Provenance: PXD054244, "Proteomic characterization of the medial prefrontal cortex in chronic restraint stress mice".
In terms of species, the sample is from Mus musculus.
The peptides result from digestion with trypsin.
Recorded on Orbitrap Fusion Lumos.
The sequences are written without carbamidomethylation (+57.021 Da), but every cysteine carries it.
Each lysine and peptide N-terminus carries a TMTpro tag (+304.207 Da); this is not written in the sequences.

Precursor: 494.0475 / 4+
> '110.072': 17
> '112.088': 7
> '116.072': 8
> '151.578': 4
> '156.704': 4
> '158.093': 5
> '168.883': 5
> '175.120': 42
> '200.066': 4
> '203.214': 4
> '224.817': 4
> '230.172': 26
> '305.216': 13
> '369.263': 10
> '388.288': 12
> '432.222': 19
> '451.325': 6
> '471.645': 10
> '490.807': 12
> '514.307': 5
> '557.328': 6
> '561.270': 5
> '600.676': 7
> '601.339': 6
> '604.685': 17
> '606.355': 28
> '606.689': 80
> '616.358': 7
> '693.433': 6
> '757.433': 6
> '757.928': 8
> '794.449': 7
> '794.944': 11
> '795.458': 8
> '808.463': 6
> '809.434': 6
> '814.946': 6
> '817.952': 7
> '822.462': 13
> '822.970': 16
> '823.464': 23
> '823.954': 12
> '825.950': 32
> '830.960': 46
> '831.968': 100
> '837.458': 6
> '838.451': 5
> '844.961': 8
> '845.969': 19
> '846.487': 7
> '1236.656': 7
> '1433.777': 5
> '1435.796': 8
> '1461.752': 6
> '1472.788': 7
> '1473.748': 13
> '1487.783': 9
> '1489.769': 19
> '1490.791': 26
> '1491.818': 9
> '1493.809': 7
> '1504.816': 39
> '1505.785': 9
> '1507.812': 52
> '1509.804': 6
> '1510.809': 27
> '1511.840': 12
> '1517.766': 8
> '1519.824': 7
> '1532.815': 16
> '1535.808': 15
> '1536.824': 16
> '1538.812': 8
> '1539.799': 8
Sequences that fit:
* KNEKEQER (probable)
Theoretical neutral mass: 1972.1523 Da | Precursor mass error: +4.3 ppm | Explained intensity: 12% | Backbone bonds with an ion: 5 of 7 | Protein: BRISC complex subunit Abraxas 2 (Abraxas2, Q3TCJ1) | Measured neutral mass: 1972.161 Da | Order not fixed by the main ion series: N2-E3, Q6-E7
Interpreted peaks: 112.088 (imm R-NH3); 158.093 (y1-NH3); 175.120 (y1); 305.216 (intact tag); 369.263 (b1 2+); 432.222 (y3); 471.645 (b4 3+); 490.807 (b3 2+); 561.270 (y4); 1236.656 (y7)